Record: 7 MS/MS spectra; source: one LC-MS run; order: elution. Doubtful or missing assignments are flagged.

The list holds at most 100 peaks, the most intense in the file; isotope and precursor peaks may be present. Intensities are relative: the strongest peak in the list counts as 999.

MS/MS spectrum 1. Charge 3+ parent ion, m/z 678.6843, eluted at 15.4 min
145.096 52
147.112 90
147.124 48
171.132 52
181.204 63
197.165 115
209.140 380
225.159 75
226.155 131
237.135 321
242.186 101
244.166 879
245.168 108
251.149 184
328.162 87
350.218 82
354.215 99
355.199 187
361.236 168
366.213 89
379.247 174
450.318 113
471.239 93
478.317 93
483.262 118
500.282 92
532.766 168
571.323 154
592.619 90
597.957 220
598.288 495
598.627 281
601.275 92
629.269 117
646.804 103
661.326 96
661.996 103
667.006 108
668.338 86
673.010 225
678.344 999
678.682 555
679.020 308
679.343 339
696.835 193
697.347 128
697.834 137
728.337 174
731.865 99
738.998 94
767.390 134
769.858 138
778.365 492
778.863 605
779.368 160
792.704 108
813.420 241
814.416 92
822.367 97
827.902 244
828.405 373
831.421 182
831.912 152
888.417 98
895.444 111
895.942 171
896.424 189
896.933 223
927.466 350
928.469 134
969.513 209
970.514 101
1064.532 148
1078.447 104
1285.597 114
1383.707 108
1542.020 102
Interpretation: KLHVYAGAEHNNQAQQPK at M+1
Assignment confidence: 0.99
Calculated monoisotopic mass: 2032.0239 Da
Precursor neutral mass: 2033.031 Da (M+1 peak)
Stretches of unproven order: K1-L2, G7-E9, N12-Q13
Ion assignments:
y1	147.11
int(HV-CO)	209.14
b2-NH3	225.16
y2-H2O	226.16
int(HV)	237.14
b2	242.19
y2	244.17
y2 13C	245.17
int(LH)	251.15
int(QAQ)	328.16
int(LHV)	350.22
y3-H2O	354.22
y3-NH3	355.20
b3-H2O	361.24
b3	379.25
a4	450.32
int(HVYA)	471.24
b4	478.32
y4-NH3	483.26
y4	500.28
y9^2+	532.77
y5	571.32
y16^3+	597.96
y16^3+ 13C	598.29
y16^3+ 13C2	598.63
y12^2+	661.33
y13^2+	696.84
b13^2+	731.87
b14^2+	767.39
y14-NH3^2+	769.86
y14^2+	778.37
y14^2+ 13C	778.86
y14^2+ 13C2	779.37
y7	813.42
y7 13C	814.42
y15^2+	827.90
y15^2+ 13C	828.41
b15^2+	831.42
b16^2+	895.44
b16^2+ 13C	895.94
y16^2+	896.42
y16^2+ 13C	896.93
y8	927.47
y8 13C	928.47
b9	969.51
b9 13C	970.51
y9	1064.53

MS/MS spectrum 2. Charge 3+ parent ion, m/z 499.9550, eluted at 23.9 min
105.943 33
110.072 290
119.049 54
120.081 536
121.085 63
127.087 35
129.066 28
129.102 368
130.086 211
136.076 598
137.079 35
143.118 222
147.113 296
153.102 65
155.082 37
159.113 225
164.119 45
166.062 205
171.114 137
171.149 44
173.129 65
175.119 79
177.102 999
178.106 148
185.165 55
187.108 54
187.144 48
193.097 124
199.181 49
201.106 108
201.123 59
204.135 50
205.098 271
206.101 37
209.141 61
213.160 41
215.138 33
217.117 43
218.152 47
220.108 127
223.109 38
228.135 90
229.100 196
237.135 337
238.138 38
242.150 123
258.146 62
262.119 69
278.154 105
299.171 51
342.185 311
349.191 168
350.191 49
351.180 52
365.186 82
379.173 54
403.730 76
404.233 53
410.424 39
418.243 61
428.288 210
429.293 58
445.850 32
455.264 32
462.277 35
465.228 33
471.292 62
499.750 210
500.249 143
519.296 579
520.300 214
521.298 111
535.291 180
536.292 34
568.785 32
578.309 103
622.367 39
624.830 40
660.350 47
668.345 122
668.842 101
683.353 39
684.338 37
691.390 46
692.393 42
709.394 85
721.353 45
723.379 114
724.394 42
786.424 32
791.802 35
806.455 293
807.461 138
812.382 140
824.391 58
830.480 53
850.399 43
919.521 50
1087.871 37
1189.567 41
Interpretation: VHPMLIPSGHPLAK at M+1
Assignment confidence: 0.99
Calculated monoisotopic mass: 1495.8333 Da
Precursor neutral mass: 1496.843 Da (M+1 peak)
Stretches of unproven order: V1-H2, P3-M4, G9-H10, P11-L12
Ion assignments:
immonium H	110.07
y1-H2O	129.10
y1-NH3	130.09
y1	147.11
y2-NH3	201.12
a2	209.14
y2	218.15
b2	237.14
b2 13C	238.14
int(PML)	342.19
int(PSGH)	379.17
y8^2+	403.73
y8^2+ 13C	404.23
y4	428.29
y4 13C	429.29
b4	465.23
b10^2+	535.29
b5	578.31
y6	622.37
b6	691.39
b6 13C	692.39
y7	709.39
y8	806.46
y8 13C	807.46
y9	919.52

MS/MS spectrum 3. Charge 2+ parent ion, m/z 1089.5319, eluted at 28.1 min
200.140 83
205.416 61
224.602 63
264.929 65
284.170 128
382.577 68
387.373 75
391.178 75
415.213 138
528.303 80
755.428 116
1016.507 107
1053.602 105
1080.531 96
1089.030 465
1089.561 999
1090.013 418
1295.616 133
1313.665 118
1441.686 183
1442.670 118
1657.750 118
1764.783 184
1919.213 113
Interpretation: AKVNC(cam)YGANDVTEGVAIMHK at M+1
Assignment confidence: 0.90
Calculated monoisotopic mass: 2176.0405 Da
Precursor neutral mass: 2177.049 Da (M+1 peak)
Stretches of unproven order: A1-K2, V3-N4, C5-Y6, G7-A8, N9-E13, G14-A16, H19-K20
Ion assignments:
b2	200.14
y2	284.17
y3	415.21
y4	528.30
y7	755.43
precursor-NH3^2+	1080.53
precursor^2+	1089.03
y12-H2O	1295.62
y12	1313.67
y14	1441.69
y16	1764.78

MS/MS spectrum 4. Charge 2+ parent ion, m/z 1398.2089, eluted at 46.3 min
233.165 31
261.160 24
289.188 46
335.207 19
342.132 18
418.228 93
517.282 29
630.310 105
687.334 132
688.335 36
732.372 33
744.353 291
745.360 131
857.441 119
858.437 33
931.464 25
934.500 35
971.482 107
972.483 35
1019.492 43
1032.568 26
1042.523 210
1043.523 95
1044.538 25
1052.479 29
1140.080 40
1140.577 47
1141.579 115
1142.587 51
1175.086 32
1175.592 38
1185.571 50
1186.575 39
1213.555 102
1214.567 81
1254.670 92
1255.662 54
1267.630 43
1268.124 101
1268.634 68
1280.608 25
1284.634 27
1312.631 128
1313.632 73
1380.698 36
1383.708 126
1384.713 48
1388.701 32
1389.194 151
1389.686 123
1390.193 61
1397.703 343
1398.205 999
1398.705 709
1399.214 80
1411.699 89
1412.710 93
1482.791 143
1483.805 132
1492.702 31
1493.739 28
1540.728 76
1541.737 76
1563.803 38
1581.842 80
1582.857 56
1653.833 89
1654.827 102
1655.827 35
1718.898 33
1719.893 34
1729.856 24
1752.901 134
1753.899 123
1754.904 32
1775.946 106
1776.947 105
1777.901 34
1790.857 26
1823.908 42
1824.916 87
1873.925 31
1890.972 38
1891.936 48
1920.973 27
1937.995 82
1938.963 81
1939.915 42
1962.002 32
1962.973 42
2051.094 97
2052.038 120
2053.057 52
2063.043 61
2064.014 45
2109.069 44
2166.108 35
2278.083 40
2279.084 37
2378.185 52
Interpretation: FIGQASQTADGHVVELVANIGGPDEAAK at M+1
Assignment confidence: 0.99
Calculated monoisotopic mass: 2793.3933 Da
Precursor neutral mass: 2794.403 Da (M+1 peak)
Stretches of unproven order: F1-I2, G3-Q4, S6-Q7, P23-D24, A26-K28
Ion assignments:
a2	233.17
b2	261.16
y3	289.19
int(PDE)	342.13
y4	418.23
b5	517.28
y6	630.31
y7	687.33
y7 13C	688.34
b7	732.37
y8	744.35
y8 13C	745.36
y9	857.44
y9 13C	858.44
y10	971.48
y10 13C	972.48
b10	1019.49
y11	1042.52
y11 13C	1043.52
y12	1141.58
y12 13C	1142.59
y24^2+	1175.09
y24^2+ 13C	1175.59
a12	1185.57
a12 13C	1186.58
b12	1213.56
b12 13C	1214.57
y13	1254.67
y26^2+	1267.63
y26^2+ 13C	1268.12
y26^2+ 13C2	1268.63
b26-NH3^2+	1280.61
a13	1284.63
b13	1312.63
b13 13C	1313.63
y14	1383.71
y14 13C	1384.71
precursor-H2O^2+	1388.70
precursor-NH3^2+	1389.19
precursor-NH3^2+ 13C	1389.69
precursor-NH3^2+ 13C2	1390.19
precursor^2+	1397.70
precursor^2+ 13C	1398.21
precursor^2+ 13C2	1398.71
precursor^2+ 13C3	1399.21
b14	1411.70
b14 13C	1412.71
y15	1482.79
y15 13C	1483.81
b15	1540.73
b15 13C	1541.74
y16	1581.84
y16 13C	1582.86
b16	1653.83
b16 13C	1654.83
b16 13C2	1655.83
y17	1718.90
y17 13C	1719.89
b17	1752.90
b17 13C	1753.90
b17 13C2	1754.90
y18	1775.95
y18 13C	1776.95
b18	1823.91
b18 13C	1824.92
y19-NH3	1873.93
y19	1890.97
b19-NH3	1920.97
b19	1938.00
y20	1962.00
b20	2051.09
y21	2063.04

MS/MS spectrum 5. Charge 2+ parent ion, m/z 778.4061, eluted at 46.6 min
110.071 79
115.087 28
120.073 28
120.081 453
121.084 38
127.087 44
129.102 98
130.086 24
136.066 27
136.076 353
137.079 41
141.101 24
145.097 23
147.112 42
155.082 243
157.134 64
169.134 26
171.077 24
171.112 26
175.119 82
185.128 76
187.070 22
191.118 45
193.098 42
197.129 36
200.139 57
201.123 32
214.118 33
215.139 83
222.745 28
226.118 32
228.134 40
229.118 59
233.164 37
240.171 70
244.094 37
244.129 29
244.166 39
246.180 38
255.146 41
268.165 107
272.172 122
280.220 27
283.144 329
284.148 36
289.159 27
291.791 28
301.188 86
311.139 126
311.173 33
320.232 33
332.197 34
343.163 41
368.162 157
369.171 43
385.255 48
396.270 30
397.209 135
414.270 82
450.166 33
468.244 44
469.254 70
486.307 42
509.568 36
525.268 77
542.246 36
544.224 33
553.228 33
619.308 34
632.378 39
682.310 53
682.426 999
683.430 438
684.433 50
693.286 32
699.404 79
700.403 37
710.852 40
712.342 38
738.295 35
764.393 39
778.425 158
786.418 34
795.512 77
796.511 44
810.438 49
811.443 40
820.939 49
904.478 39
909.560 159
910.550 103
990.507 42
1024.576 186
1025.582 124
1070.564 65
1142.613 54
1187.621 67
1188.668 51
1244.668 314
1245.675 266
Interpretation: FYGYDNIPVTLPR at M+1
Assignment confidence: 0.99
Calculated monoisotopic mass: 1553.7878 Da
Precursor neutral mass: 1554.798 Da (M+1 peak)
Stretches of unproven order: F1-Y2, P8-V9
Ion assignments:
immonium F	120.08
immonium F 13C	121.08
immonium Y	136.08
immonium Y 13C	137.08
int(PV-CO)	169.13
y1	175.12
int(PV)	197.13
int(NI-CO)	200.14
int(VT)	201.12
int(TL)	215.14
int(NI)	228.13
y2-NH3	255.15
y2	272.17
a2	283.14
a2 13C	284.15
b2	311.14
int(DNI)	343.16
b3	368.16
y3	385.26
int(GYDN)	450.17
y4	486.31
y6	682.43
y6 13C	683.43
y6 13C2	684.43
y7	795.51
y7 13C	796.51
y8	909.56
y9	1024.58
y9 13C	1025.58
y11	1244.67
y11 13C	1245.68

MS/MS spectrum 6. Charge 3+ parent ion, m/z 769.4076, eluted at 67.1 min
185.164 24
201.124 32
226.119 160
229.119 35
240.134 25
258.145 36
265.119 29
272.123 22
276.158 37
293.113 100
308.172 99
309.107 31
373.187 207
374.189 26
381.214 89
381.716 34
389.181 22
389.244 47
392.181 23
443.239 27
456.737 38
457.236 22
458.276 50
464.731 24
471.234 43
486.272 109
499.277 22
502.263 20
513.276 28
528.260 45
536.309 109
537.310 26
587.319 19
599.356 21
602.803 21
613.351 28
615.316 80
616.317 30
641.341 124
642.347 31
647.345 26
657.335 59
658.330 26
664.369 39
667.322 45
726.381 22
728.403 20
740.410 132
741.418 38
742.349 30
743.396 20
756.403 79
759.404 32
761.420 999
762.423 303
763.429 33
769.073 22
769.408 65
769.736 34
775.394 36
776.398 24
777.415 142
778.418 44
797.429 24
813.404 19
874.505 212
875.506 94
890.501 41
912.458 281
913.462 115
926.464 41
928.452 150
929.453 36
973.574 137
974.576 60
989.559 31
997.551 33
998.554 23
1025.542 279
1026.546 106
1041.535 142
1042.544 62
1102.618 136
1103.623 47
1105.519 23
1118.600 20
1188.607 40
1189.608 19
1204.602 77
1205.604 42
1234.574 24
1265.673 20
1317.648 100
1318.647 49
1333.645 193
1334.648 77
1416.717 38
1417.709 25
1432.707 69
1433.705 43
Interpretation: none found
Precursor neutral mass: 2305.201 Da

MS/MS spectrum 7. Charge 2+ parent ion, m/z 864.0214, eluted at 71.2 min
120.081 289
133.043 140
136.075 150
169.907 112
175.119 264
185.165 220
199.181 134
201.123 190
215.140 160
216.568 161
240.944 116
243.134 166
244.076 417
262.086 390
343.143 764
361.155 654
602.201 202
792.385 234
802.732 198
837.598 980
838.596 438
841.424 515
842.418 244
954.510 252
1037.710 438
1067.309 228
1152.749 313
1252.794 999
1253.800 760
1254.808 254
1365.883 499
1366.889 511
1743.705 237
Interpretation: C(cam)TVITNSIPIILLLR at M+1
Assignment confidence: 0.90
Calculated monoisotopic mass: 1725.0223 Da
Precursor neutral mass: 1726.028 Da (M+1 peak)
Stretches of unproven order: C1-T2, T5-N6, S7-I8, P9-L14
Ion assignments:
a1	133.04
y1	175.12
int(TV)	201.12
int(IT)	215.14
b2-H2O	244.08
b2	262.09
b3-H2O	343.14
b3	361.16
y7	837.60
y7 13C	838.60
y9	1037.71
y11	1252.79
y11 13C	1253.80
y11 13C2	1254.81
y12	1365.88
y12 13C	1366.89

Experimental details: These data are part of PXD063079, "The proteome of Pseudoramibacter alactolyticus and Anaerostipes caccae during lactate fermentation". Species in the dataset: Anaerostipes caccae and Pseudoramibacter alactolyticus. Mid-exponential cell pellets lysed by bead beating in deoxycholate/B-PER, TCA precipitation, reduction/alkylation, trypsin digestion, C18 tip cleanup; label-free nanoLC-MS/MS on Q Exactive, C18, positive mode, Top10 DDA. The sample: material: cells; time: mid-exponential phase. Protease for the digest: trypsin. Instrument and fragmentation method: Q Exactive, HCD.